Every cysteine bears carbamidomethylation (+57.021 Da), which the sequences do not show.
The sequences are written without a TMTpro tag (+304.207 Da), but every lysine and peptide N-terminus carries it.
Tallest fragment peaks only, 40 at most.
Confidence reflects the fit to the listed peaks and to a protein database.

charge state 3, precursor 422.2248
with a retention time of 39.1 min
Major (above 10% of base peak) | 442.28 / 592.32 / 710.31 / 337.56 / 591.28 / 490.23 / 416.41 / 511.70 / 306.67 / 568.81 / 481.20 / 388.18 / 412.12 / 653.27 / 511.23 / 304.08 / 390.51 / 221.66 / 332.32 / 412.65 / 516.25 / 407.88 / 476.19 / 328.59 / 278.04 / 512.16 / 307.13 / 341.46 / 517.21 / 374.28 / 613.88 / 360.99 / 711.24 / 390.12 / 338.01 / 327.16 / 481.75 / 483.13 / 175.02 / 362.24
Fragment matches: 175.02: y1 +R; 304.08: y2 +E; 490.23: y4 +GE; 653.27: y5 +Y; 327.16: y5^2; 710.31: y6 +G; 412.12: y7^2 +L; 442.28: b1 +H; 221.66: b1^2; 306.67: b3^2 +LG; 388.18: b4^2 +Y; 481.20: b6^2 +GE; 407.88: b5-18^2; 416.41: precursor-18^3; 711.24: y6 M+1
Peptide candidates:
* HLGYGEER	0.99
Modifications: only the fixed ones; Formula: C49[13C]7H86N14[15N]2O17; Precursor error: -0.5 ppm; Precursor neutral mass: 1263.653 Da; Stretches of unproven order: G5-E6

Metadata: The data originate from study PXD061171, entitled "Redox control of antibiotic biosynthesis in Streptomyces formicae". Sample species: Streptomyces formicae. The proteins underwent trypsin digestion. Peptides were fragmented with CID and the spectra were recorded on Orbitrap Eclipse. Fragments were measured at unit resolution, so match them within 0.5 m/z.